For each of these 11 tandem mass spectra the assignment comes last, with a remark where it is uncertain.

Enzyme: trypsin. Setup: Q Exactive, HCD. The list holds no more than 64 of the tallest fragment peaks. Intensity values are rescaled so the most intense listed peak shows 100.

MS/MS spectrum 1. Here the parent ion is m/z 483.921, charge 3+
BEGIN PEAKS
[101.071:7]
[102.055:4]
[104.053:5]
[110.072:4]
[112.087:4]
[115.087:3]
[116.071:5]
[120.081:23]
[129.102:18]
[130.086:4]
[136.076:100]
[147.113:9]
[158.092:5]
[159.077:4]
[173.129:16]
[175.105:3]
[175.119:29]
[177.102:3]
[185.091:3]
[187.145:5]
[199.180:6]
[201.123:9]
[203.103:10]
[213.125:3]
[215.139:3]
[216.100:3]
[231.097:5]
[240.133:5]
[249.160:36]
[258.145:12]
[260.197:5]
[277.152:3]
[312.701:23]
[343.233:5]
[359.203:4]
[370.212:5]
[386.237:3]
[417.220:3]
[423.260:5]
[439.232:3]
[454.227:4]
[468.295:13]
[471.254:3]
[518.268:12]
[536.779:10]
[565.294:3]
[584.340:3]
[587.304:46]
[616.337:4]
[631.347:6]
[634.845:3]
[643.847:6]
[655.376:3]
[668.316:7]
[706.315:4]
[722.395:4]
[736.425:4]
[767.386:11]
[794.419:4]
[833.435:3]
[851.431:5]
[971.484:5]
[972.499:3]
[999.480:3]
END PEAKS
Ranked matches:
#1 YITGFEDRPPVR (0.95)
Formula: C66H100N18O19; Theoretical neutral mass: 1448.7412 Da
Peaks accounted for:
| m/z | ion |
|---|---|
| 175.119 | y1+ |
| 468.295 | y4+ |
| 312.701 | y5++ |
| 370.212 | y6++ |
| 536.779 | y9++ |
| 587.304 | y10++ |
| 643.847 | y11++ |
| 277.152 | b2+ |
| 158.092 | y1-NH3+ |
| 722.395 | y6-NH3+ |
| 851.431 | y7-NH3+ |
| 634.845 | y11-H2O++ |
| 249.160 | a2+ |
| 159.077 | int(TG) |
| 187.145 | int(IT-CO) |
| 215.139 | int(IT) |
| 102.055 | immonium E |
| 112.087 | immonium R-NH3 |
| 120.081 | immonium F |
| 136.076 | immonium Y |

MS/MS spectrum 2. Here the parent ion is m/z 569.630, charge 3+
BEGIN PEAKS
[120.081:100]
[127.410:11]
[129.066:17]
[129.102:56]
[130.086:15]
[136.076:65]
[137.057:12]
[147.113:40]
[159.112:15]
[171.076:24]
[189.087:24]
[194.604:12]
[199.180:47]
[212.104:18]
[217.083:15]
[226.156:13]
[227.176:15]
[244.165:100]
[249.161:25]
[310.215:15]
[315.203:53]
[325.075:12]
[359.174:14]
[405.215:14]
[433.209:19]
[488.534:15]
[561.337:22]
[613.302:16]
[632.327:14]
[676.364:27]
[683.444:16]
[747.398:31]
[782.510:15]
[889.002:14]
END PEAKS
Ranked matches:
#1 TDGKPNFSLADFVAPK (0.99)
Formula: C78H119N19O24; Theoretical neutral mass: 1705.8675 Da
Peaks accounted for:
| m/z | ion |
|---|---|
| 147.113 | y1+ |
| 244.165 | y2+ |
| 315.203 | y3+ |
| 561.337 | y5+ |
| 676.364 | y6+ |
| 747.398 | y7+ |
| 217.083 | b2+ |
| 613.302 | b6+ |
| 129.102 | y1-H2O+ |
| 130.086 | y1-NH3+ |
| 226.156 | y2-H2O+ |
| 189.087 | a2+ |
| 212.104 | int(PN) |
| 433.209 | int(ADFV) |
| 120.081 | immonium F |

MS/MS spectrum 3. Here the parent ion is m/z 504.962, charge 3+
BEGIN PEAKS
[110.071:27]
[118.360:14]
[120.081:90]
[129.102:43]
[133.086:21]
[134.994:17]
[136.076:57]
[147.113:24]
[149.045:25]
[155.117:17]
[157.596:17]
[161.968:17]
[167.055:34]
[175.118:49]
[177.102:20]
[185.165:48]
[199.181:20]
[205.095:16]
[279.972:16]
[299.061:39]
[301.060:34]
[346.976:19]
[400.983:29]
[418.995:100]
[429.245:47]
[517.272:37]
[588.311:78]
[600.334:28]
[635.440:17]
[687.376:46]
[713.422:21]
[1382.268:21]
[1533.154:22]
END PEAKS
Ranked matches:
#1 SVDKGLILVADNIR (0.90)
Formula: C66H117N19O21; Theoretical neutral mass: 1511.8671 Da
Peaks accounted for:
| m/z | ion |
|---|---|
| 175.118 | y1+ |
| 517.272 | y4+ |
| 588.311 | y5+ |
| 687.376 | y6+ |
| 600.334 | b6+ |
| 713.422 | b7+ |

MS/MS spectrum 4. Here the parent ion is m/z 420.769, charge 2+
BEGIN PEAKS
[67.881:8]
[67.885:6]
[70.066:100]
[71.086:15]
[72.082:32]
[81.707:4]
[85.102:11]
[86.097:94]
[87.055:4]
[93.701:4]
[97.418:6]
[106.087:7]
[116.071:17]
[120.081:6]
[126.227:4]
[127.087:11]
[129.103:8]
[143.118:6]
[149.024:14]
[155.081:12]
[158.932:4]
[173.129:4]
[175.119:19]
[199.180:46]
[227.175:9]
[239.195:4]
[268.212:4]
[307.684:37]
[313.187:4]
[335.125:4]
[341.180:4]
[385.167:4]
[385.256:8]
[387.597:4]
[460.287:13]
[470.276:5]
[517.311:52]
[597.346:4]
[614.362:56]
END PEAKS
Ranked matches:
#1 ILPGSVVR (0.65)
Peaks accounted for:
| m/z | ion |
|---|---|
| 175.119 | y1+ |
| 460.287 | y4+ |
| 517.311 | y5+ |
| 614.362 | y6+ |
| 307.684 | y6++ |
| 227.175 | b2+ |
| 199.180 | a2+ |
| 127.087 | int(PG-CO) |
| 155.081 | int(PG) |
| 341.180 | int(PGSV) |
| 70.066 | immonium P |
| 72.082 | immonium V |
| 86.097 | immonium L/I |

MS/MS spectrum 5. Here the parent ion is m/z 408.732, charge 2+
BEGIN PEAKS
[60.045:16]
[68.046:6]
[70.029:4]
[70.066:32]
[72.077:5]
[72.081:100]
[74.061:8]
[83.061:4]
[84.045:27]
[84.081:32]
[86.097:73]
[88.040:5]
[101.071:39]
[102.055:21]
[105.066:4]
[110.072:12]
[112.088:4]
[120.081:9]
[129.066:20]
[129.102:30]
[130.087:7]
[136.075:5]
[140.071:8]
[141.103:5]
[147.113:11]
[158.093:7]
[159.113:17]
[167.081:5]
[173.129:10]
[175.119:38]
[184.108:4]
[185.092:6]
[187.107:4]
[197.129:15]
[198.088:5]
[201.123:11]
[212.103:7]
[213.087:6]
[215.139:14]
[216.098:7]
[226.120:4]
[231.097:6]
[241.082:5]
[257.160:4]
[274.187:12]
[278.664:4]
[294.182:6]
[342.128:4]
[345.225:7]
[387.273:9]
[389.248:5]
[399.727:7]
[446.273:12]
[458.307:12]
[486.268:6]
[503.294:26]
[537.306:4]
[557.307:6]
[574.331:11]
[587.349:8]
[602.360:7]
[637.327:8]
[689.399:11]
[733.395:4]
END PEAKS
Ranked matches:
#1 QTEALVR (0.90)
Formula: C34H61N11O12; Theoretical neutral mass: 815.4501 Da
Peaks accounted for:
| m/z | ion |
|---|---|
| 175.119 | y1+ |
| 274.187 | y2+ |
| 387.273 | y3+ |
| 458.307 | y4+ |
| 587.349 | y5+ |
| 294.182 | y5++ |
| 158.093 | y1-NH3+ |
| 257.160 | y2-NH3+ |
| 212.103 | b2-H2O+ |
| 213.087 | b2-NH3+ |
| 342.128 | b3-NH3+ |
| 101.071 | a1+ |
| 399.727 | precursor-H2O++ |
| 72.081 | immonium V |
| 74.061 | immonium T |
| 84.045 | immonium E-H2O |
| 86.097 | immonium L/I |
| 102.055 | immonium E |
| 112.088 | immonium R-NH3 |

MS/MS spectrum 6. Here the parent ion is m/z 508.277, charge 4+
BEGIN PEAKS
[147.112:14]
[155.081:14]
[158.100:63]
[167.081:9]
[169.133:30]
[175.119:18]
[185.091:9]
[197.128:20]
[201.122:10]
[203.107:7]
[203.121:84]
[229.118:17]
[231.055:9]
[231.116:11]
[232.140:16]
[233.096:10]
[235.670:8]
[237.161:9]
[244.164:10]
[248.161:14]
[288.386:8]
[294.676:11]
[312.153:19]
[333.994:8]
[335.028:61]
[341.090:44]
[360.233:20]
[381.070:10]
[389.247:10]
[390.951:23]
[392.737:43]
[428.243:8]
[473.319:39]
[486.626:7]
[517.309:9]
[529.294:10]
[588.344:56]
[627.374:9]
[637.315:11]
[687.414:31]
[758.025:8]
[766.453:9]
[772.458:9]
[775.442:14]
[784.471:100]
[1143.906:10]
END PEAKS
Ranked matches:
#1 MVEMLNKGETLPVDLKGR (0.90)
Formula: C87H152N24O27S2; Theoretical neutral mass: 2029.0700 Da
Peaks accounted for:
| m/z | ion |
|---|---|
| 175.119 | y1+ |
| 232.140 | y2+ |
| 360.233 | y3+ |
| 473.319 | y4+ |
| 237.161 | y4++ |
| 588.344 | y5+ |
| 294.676 | y5++ |
| 687.414 | y6+ |
| 784.471 | y7+ |
| 392.737 | y7++ |
| 231.116 | b2+ |
| 766.453 | y7-H2O+ |
| 203.121 | a2+ |
| 169.133 | int(PV-CO) |
| 197.128 | int(PV) |
| 201.122 | int(VE-CO) |
| 229.118 | int(VE) |
| 312.153 | int(PVD) |

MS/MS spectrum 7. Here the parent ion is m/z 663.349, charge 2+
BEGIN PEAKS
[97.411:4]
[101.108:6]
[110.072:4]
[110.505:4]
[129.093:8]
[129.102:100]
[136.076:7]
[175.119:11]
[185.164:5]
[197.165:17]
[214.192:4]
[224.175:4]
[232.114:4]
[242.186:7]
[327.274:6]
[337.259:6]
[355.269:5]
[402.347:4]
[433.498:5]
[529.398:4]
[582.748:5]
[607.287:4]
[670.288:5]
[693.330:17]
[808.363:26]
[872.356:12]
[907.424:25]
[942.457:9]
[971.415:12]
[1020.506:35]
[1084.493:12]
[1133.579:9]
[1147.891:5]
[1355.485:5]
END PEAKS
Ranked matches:
#1 KIIVDSYGGM(ox)AR (0.90)
Formula: C57H96N16O18S; Theoretical neutral mass: 1324.6809 Da
Peaks accounted for:
| m/z | ion |
|---|---|
| 175.119 | y1+ |
| 670.288 | y6+ |
| 872.356 | y8+ |
| 971.415 | y9+ |
| 1084.493 | y10+ |
| 242.186 | b2+ |
| 355.269 | b3+ |
| 693.330 | y7-CH4SO+ |
| 907.424 | y9-CH4SO+ |
| 1020.506 | y10-CH4SO+ |
| 224.175 | b2-H2O+ |
| 337.259 | b3-H2O+ |
| 1133.579 | b11-H2O+ |
| 101.108 | a1+ |
| 214.192 | a2+ |
| 327.274 | a3+ |
| 136.076 | immonium Y |

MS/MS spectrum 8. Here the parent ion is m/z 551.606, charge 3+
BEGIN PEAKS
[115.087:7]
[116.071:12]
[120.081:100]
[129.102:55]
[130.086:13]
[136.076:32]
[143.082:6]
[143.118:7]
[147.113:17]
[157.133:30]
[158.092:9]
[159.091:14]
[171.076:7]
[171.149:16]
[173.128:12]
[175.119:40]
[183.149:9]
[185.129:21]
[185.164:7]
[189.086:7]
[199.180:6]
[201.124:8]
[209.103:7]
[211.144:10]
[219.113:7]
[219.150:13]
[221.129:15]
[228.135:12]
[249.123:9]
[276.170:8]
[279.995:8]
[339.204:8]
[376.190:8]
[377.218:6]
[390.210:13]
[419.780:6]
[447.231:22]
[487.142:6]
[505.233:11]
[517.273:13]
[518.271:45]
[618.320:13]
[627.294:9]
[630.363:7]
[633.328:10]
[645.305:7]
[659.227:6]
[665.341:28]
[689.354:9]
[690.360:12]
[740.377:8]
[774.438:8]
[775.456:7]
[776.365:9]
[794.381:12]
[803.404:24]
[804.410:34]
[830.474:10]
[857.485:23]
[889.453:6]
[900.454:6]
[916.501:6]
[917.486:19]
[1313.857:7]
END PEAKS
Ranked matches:
#1 TFAHSTLTEFAANSR (0.99)
Formula: C72H109N21O24; Theoretical neutral mass: 1651.7954 Da
Peaks accounted for:
| m/z | ion |
|---|---|
| 175.119 | y1+ |
| 376.190 | y3+ |
| 447.231 | y4+ |
| 518.271 | y5+ |
| 665.341 | y6+ |
| 794.381 | y7+ |
| 249.123 | b2+ |
| 645.305 | b6+ |
| 158.092 | y1-NH3+ |
| 776.365 | y7-H2O+ |
| 627.294 | b6-H2O+ |
| 740.377 | b7-H2O+ |
| 221.129 | a2+ |
| 120.081 | immonium F |

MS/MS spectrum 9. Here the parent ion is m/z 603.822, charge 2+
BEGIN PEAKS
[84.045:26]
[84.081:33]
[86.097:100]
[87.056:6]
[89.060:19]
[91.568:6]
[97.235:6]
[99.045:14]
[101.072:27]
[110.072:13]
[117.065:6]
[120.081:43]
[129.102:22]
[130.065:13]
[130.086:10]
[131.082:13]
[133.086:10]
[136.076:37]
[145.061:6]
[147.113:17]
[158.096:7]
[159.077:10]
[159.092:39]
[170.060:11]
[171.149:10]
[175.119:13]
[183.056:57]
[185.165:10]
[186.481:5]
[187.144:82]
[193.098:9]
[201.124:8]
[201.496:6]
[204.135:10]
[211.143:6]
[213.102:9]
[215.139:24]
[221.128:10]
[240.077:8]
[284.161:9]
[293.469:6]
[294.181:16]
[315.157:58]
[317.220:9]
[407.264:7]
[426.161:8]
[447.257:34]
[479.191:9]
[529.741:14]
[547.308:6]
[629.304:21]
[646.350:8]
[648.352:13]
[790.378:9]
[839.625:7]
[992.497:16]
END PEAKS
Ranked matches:
#1 TLSAWTTELGK (0.90)
Formula: C54H87N13O18; Theoretical neutral mass: 1205.6292 Da
Peaks accounted for:
| m/z | ion |
|---|---|
| 147.113 | y1+ |
| 204.135 | y2+ |
| 317.220 | y3+ |
| 547.308 | y5+ |
| 648.352 | y6+ |
| 992.497 | y9+ |
| 215.139 | b2+ |
| 129.102 | y1-H2O+ |
| 130.086 | y1-NH3+ |
| 284.161 | b3-H2O+ |
| 187.144 | a2+ |
| 84.045 | immonium E-H2O |
| 84.081 | immonium K-NH3 |
| 86.097 | immonium L/I |
| 159.092 | immonium W |

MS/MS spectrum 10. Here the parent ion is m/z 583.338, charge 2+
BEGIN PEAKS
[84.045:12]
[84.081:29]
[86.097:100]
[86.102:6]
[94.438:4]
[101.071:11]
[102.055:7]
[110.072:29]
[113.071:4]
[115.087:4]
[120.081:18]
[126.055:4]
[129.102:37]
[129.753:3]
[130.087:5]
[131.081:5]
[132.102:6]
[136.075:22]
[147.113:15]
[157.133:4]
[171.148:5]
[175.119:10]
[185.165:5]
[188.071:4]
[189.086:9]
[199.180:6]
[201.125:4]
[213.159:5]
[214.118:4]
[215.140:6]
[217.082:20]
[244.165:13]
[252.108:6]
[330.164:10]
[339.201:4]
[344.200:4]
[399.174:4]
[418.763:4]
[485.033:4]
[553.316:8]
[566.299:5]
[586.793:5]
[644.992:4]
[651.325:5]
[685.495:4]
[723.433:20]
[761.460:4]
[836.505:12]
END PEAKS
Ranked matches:
#1 SELLGLLHQR (0.55)
Peaks accounted for:
| m/z | ion |
|---|---|
| 175.119 | y1+ |
| 553.316 | y4+ |
| 723.433 | y6+ |
| 836.505 | y7+ |
| 418.763 | y7++ |
| 217.082 | b2+ |
| 330.164 | b3+ |
| 189.086 | a2+ |
| 84.045 | immonium E-H2O |
| 86.097 | immonium L/I |
| 101.071 | immonium Q |
| 102.055 | immonium E |
| 110.072 | immonium H |

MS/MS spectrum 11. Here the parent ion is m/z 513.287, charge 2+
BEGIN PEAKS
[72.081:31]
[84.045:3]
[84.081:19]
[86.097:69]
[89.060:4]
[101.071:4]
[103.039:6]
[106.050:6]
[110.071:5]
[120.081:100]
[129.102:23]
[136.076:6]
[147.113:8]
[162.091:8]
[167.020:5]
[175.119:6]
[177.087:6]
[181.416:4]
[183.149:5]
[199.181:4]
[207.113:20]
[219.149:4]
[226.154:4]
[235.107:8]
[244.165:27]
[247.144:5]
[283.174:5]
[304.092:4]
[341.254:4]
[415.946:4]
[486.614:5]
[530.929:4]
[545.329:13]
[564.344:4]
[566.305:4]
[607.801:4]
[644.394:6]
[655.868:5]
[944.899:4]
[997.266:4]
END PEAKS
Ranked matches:
#1 FSFVSTLPK (0.80)
Peaks accounted for:
| m/z | ion |
|---|---|
| 147.113 | y1+ |
| 244.165 | y2+ |
| 545.329 | y5+ |
| 644.394 | y6+ |
| 235.107 | b2+ |
| 129.102 | y1-H2O+ |
| 226.154 | y2-H2O+ |
| 207.113 | a2+ |
| 219.149 | int(FV-CO) |
| 247.144 | int(FV) |
| 72.081 | immonium V |
| 84.081 | immonium K-NH3 |
| 86.097 | immonium L/I |
| 120.081 | immonium F |